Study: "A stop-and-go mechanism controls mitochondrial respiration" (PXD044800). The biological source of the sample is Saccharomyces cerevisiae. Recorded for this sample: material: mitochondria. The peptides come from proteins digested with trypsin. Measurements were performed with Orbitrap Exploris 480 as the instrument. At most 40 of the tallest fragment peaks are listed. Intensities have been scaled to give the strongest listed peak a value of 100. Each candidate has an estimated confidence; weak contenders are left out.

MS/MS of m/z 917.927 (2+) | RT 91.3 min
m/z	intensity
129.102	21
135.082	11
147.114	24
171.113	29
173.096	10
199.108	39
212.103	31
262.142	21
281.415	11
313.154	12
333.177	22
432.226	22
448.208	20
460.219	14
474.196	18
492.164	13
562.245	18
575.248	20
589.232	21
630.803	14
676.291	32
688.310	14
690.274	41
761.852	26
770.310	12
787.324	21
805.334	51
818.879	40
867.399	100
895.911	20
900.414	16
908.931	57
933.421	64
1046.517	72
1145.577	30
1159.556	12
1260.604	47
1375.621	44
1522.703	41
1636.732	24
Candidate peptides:
- TPNFDDVLKENNDADK | high, 99%
Modified residues: none | Formula: C77H119N21O31 | Theoretical neutral mass: 1833.8381 Da | Intensity explained: 90% | Bond coverage: 15 of 15 | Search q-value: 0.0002 | Protein's organism: Saccharomyces cerevisiae | Neutral mass: 1833.839 Da | Order not shown by the fragments: none
Assigned peaks: [(129.102, "y1-H2O"), (147.114, "y1"), (171.113, "a2"), (199.108, "b2"), (212.103, "internal-PN"), (262.142, "y2"), (313.154, "b3"), (333.177, "y3"), (432.226, "a4"), (448.208, "y4"), (460.219, "b4"), (474.196, "internal-PNFD"), (562.245, "y5"), (575.248, "b5"), (630.803, "y11++"), (676.291, "y6"), (688.310, "y12++"), (690.274, "b6"), (761.852, "y13++"), (787.324, "y7-H2O"), (805.334, "y7"), (818.879, "y14++"), (867.399, "y15++"), (908.931, "parent-H2O++"), (933.421, "y8"), (1046.517, "y9"), (1145.577, "y10"), (1159.556, "b10"), (1260.604, "y11"), (1375.621, "y12"), (1522.703, "y13"), (1636.732, "y14")]